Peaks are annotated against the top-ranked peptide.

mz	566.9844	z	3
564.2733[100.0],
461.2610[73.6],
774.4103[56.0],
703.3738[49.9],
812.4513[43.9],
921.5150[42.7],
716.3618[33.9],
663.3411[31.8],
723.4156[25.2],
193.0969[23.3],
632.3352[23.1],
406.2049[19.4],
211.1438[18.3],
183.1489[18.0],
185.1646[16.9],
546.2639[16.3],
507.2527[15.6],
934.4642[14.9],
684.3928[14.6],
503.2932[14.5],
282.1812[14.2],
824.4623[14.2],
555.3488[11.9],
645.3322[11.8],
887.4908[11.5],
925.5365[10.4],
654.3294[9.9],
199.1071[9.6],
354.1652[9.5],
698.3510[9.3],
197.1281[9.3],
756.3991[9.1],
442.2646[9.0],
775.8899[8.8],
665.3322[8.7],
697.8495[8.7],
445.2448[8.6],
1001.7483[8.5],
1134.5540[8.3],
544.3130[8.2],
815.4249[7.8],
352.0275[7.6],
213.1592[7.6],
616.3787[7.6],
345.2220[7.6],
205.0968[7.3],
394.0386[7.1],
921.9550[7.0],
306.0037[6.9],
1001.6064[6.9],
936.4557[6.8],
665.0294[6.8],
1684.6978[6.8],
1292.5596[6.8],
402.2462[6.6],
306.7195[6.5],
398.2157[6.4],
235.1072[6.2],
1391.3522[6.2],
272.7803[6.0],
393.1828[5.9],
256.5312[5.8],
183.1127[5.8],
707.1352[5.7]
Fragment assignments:
| m/z | ion |
|---|---|
| 402.25 | y3 |
| 632.34 | y5 |
| 703.37 | y6 |
| 774.41 | y7 |
| 887.49 | y8 |
| 442.26 | b4 |
| 555.35 | b5 |
| 684.39 | b6 |
| 812.45 | b7 |
| 925.54 | b8 |
| 756.40 | y7-H2O |
| 183.11 | b2-NH3 |
| 398.22 | b7-NH3++ |
Possible sequences:
1) KAELLEQIAATENIR - 0.98
Modified residues: none
Calculated mass: 1697.9312 Da
Precursor mass error: +0.1 ppm
Cleavages seen: 8 of 14
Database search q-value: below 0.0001
From protein: Phosphoserine phosphatase (serB, Q8KFZ7)
Organism: Chlorobaculum tepidum
Precursor neutral mass: 1697.931 Da
Residues the ladder does not order: K1-L4, T11-E12, N13-R15

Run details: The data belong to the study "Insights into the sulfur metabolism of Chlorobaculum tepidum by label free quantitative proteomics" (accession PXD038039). The sample originates from Chlorobaculum tepidum TLS. Experimental condition: material: whole cell lysate; time: 40 hours post incubation. The protein sample was treated with trypsin for digestion. For these spectra the fragmentation method was HCD.